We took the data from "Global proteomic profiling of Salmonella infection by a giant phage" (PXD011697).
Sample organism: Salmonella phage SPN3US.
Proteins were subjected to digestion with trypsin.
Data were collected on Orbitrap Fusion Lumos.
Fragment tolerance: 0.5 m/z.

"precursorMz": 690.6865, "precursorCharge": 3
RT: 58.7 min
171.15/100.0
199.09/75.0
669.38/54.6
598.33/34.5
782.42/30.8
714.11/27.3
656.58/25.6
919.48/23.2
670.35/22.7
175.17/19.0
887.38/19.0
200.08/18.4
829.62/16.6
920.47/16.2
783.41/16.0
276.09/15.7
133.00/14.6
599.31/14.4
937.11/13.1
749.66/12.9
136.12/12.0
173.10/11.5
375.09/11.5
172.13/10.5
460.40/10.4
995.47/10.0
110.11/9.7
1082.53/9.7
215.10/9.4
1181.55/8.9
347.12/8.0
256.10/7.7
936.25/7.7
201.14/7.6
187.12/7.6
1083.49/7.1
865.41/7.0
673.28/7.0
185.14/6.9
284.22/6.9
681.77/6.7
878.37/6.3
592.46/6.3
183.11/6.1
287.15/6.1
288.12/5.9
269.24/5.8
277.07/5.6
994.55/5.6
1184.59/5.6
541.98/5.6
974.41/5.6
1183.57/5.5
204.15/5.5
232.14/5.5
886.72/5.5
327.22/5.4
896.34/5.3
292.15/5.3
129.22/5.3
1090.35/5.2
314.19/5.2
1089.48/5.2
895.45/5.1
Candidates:
- VVVDC[Carbamidomethyl]AN[Deamidated]GATYHIAPNVLR - very likely, 95%
Modified residues: carbamidomethylation on C5 and deamidation on N7
Molecular formula: C90H144N26O28S
Calculated mass: 2069.0364 Da
Precursor mass error: +0.6 ppm
Backbone bonds with an ion: 12 of 18
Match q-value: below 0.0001
Matched peaks:
  171.15 a_2+
  199.09 b_2+
  669.38 y_6+
  598.33 y_5+
  782.42 y_7+
  714.11 y_13++
  656.58 y_12++
  919.48 y_8+
  670.35 y_6+ iso1
  175.17 y_1+
  887.38 b_9+
  829.62 y_15++
  920.47 y_8+ iso1
  783.41 y_7+ iso1
  599.31 y_5+ iso1
  749.66 y_14++
  136.12 immonium Y
  460.40 y_8++
  110.11 immonium H
  1082.53 y_9+
  1083.49 y_9+ iso1
  592.46 y_10++
  541.98 y_9++
  1183.57 y_10+